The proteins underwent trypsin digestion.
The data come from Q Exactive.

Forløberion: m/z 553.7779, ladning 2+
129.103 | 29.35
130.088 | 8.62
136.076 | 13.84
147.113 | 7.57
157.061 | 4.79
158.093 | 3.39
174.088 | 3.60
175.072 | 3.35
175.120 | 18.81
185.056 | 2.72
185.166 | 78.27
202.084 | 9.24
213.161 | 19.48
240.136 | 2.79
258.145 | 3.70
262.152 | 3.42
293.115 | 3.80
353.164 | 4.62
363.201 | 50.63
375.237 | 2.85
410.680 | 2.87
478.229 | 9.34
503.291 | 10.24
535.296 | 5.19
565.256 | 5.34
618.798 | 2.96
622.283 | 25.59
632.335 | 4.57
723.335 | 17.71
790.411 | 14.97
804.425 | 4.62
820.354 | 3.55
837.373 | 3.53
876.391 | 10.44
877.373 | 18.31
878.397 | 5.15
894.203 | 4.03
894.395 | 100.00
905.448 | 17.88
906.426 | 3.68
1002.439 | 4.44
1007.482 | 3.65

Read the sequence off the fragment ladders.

Charge 2+ and m/z 553.7779 put the neutral mass of the precursor at 1105.541 Da.

With water plus a proton (19.018) as the starting point, the y ladder from the C-terminus reads:
y1 175.120: +156.102 = R
y3 363.201: +188.081 = perhaps G + M, or S + T (order unknown)
y4 478.229: +115.028 = maybe D
y5 565.256: +87.027 = S
y6 622.283: +57.027 = G
y7 723.335: +101.052 = T
y8 837.373: +114.038 = N
y9 894.395: +57.022 = G
y10 1007.482: +113.087 = L/I
Difference between MH+ and the last y ion: 99.07 = V

These steps get as far as VLGNTGS{115.028}{188.081}R, leaving the gaps open. Any L could be I.

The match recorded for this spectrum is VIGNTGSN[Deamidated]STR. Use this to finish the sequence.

N[Deamidated] accounts for the 115.028 gap (calc. 115.027).
ST accounts for the 188.081 gap (calc. 188.080).
Total: 1105.536 Da calculated, 1105.541 Da from the precursor.

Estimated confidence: 99%
Ions assigned: 158.093: y1-NH3+, 175.120: y1+, 185.166: a2+, 213.161: b2+, 353.164: y7-H2O++, 363.201: y3+, 410.680: y8-NH3++, 478.229: y4+, 565.256: y5+, 622.283: y6+, 723.335: y7+, 820.354: y8-NH3+, 837.373: y8+, 876.391: y9-H2O+, 877.373: y9-NH3+, 894.395: y9+, 1007.482: y10+